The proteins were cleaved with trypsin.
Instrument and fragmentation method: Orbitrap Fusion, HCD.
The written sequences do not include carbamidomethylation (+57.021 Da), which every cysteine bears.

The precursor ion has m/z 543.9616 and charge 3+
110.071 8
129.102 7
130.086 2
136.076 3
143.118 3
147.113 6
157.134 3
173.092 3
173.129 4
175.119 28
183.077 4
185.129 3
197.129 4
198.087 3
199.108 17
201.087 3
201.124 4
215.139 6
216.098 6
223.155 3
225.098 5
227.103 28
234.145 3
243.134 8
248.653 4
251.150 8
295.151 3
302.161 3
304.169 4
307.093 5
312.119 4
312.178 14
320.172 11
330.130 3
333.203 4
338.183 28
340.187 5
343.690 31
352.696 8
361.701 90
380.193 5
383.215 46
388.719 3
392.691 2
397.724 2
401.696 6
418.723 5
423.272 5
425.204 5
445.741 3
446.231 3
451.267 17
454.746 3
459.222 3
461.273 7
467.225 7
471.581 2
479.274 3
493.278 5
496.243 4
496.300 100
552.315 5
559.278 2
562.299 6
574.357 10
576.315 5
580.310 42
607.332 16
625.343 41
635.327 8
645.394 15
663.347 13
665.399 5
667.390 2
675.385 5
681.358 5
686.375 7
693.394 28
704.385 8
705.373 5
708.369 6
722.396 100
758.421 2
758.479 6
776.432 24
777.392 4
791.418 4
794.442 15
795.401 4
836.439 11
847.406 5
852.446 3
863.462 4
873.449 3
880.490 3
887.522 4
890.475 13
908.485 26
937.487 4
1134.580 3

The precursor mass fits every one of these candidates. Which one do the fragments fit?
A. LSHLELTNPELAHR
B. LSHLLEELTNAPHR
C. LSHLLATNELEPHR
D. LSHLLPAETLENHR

Answer: A
b and y ions matched to peaks: 21 for A, 7 for B, 5 for C and 5 for D.

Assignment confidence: 99%
Assignments: {"110.071": "imm. H", "157.134": "int LA-CO", "173.129": "a2", "175.119": "y1", "185.129": "int LA", "197.129": "int LT-H2O", "198.087": "int TN-H2O", "199.108": "int PE-CO", "201.124": "b2", "215.139": "int LT", "216.098": "int TN", "223.155": "int HL-CO", "225.098": "int SH", "227.103": "int PE", "243.134": "int LE", "248.653": "y4(2+)", "251.150": "int HL", "295.151": "y2-NH3", "304.169": "y5-H2O(2+)", "312.178": "y2", "320.172": "b3-H2O", "338.183": "b3", "340.187": "int PEL", "352.696": "y6-H2O(2+)", "361.701": "y6(2+)", "380.193": "int HLE", "383.215": "y3", "388.719": "b7-H2O(2+)", "397.724": "b7(2+)", "418.723": "y7(2+)", "423.272": "a4", "445.741": "b8-H2O(2+)", "446.231": "b8-NH3(2+)", "451.267": "b4", "454.746": "b8(2+)", "467.225": "int SHLE", "479.274": "y4-NH3", "493.278": "int HLEL", "496.300": "y4", "552.315": "a5", "559.278": "b10-NH3(2+)", "562.299": "b5-H2O", "580.310": "b5", "607.332": "y5-H2O", "625.343": "y5", "665.399": "a6", "675.385": "b6-H2O", "693.394": "b6", "704.385": "y6-H2O", "705.373": "y6-NH3", "722.396": "y6", "776.432": "b7-H2O", "794.442": "b7", "836.439": "y7", "880.490": "a8", "890.475": "b8-H2O", "908.485": "b8", "937.487": "y8", "1134.580": "b10"}